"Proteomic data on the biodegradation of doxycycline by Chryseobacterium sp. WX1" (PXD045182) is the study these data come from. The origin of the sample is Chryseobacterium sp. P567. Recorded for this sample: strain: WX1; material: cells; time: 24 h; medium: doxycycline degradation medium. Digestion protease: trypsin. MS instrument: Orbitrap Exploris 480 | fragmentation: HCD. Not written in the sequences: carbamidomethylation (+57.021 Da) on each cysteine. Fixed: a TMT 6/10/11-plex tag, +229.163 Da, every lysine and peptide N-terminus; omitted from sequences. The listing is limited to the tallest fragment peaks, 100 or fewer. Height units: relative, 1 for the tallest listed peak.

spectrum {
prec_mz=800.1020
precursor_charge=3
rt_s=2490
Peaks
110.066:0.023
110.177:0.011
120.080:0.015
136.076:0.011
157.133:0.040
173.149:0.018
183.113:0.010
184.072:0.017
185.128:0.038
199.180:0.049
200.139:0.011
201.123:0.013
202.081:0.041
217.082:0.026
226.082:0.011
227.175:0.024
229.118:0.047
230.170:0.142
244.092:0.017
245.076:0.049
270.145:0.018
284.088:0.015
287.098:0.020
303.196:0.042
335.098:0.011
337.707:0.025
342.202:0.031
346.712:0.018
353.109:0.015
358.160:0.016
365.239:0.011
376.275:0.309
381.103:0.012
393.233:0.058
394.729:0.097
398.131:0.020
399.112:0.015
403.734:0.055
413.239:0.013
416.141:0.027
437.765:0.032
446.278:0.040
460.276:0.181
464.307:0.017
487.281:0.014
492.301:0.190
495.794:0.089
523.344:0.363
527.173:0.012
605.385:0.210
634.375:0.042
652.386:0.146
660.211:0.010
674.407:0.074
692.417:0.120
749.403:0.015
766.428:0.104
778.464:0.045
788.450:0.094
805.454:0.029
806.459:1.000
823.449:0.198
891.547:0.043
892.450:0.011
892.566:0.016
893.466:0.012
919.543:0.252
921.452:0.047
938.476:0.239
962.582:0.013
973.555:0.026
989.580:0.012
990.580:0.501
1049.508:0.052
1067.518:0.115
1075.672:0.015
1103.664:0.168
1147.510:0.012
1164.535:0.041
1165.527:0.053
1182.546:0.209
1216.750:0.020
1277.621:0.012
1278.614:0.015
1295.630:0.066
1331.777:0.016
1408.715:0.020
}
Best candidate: YVISNIALIDEN(deam)GNEFK 0.99
Mass error: +0.3 ppm; Matched intensity: 86%; Protein match: Copper-binding protein MbnP-like domain-containing protein (EU348_12590, A0A411DNM6); Location: 75-91; Neutral mass: 2397.284 Da; Order not shown by the fragments: none
Marked peaks:
- imm(F), 120.080
- imm(Y), 136.076
- internal IA-CO, 157.133
- internal IS-H2O, 183.113
- internal SN-H2O, 184.072
- internal IA, 185.128
- internal LI-CO, 199.180
- internal IS, 201.123
- internal SN, 202.081
- internal DE-CO, 217.082
- internal NE-H2O, 226.082
- internal LI, 227.175
- internal ID, 229.118
- whole tag, 230.170
- internal NE, 244.092
- internal DE, 245.076
- internal N(deam)GN, 287.098
- internal LID, 342.202
- internal IDE, 358.160
- a1, 365.239
- y1, 376.275
- b1, 393.233
- internal ALID, 413.239
- internal EN(deam)GN, 416.141
- a2, 464.307
- b2, 492.301
- y2, 523.344
- b3, 605.385
- y3-H2O, 634.375
- y3, 652.386
- b4-H2O, 674.407
- b4, 692.417
- y4-NH3, 749.403
- y4, 766.428
- a5, 778.464
- b5-H2O, 788.450
- b5, 806.459
- y5, 823.449
- a6, 891.547
- b6, 919.543
- y6-NH3, 921.452
- y6, 938.476
- a7, 962.582
- b7-NH3, 973.555
- b7, 990.580
- y7-H2O, 1049.508
- y7, 1067.518
- a8, 1075.672
- b8, 1103.664
- y8-H2O, 1164.535
- y8-NH3, 1165.527
- y8, 1182.546
- b9, 1216.750
- y9-H2O, 1277.621
- y9-NH3, 1278.614
- y9, 1295.630
- b10, 1331.777
- y10, 1408.715